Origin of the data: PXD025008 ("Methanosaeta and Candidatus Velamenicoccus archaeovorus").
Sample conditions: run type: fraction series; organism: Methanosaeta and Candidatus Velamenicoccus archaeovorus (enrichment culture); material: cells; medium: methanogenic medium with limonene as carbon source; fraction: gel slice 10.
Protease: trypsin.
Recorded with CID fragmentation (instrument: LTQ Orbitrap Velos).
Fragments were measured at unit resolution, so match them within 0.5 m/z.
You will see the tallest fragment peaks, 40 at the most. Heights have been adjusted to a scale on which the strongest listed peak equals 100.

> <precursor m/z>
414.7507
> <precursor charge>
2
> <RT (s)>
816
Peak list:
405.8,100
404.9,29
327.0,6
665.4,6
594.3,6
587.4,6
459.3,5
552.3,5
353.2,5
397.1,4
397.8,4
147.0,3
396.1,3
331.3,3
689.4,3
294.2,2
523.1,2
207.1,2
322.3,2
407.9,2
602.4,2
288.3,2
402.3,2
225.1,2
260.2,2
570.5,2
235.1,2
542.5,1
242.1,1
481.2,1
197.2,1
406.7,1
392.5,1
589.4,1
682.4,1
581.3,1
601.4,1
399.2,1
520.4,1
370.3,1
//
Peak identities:
147.0 → y1 +K
331.3 → y3 +AL
459.3 → y4 +Q
587.4 → y5 +Q
294.2 → y5^2
353.2 → b3-NH3
552.3 → b5-NH3
665.4 → b6-NH3
405.8 → precursor-H2O^2
Suggested sequence: QIQQALK 0.98
Formula: C36H65N11O11
Calculated mass: 827.4865 Da
Error: +0.4 ppm
Intensity explained: 59%
Stretches of unproven order: Q1-I2, A5-L6